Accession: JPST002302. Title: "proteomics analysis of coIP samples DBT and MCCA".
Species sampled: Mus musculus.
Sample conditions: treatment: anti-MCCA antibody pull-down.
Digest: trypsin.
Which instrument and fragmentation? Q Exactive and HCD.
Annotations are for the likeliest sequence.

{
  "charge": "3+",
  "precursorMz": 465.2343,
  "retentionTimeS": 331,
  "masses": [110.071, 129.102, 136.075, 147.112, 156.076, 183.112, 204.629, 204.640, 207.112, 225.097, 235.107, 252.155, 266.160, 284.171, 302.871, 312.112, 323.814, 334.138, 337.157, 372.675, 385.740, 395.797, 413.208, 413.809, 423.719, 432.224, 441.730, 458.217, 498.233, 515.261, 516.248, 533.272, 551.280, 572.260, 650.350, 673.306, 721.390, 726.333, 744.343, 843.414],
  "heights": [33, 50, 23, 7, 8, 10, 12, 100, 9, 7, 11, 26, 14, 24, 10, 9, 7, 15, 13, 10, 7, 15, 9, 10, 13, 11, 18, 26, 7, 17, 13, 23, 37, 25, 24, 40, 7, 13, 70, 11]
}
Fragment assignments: {"147.112": "y1 +K", "284.171": "y2 +H", "458.217": "y3 +C[+71.0371]", "572.260": "y4 +N", "673.306": "y5 +T", "337.157": "y5++", "744.343": "y6 +A", "372.675": "y6++", "843.414": "y7 +V", "516.248": "y9++ +ST", "551.280": "b5", "650.350": "b6 +V", "721.390": "b7 +A", "129.102": "y1-H2O", "266.160": "y2-H2O", "726.333": "y6-H2O", "413.208": "y7-H2O++", "183.112": "b2-NH3", "432.224": "b4-H2O", "533.272": "b5-H2O", "207.112": "int AY-CO", "235.107": "int AY", "312.112": "int C[+71.0371]H", "110.071": "imm(H)", "136.075": "imm(Y)"}
Candidate: KAYSTVATNC[+71.0371]HK
Conf.: high
Mods: propionamide on C10; Elemental formula: C59H96N18O19S; Explained intensity: 66%; Bond coverage: 8 of 11; Protein match: Titin (Ttn, A2ASS6); Taxon: Mus musculus; Residues whose order the peaks leave open: K1-Y3, S4-T5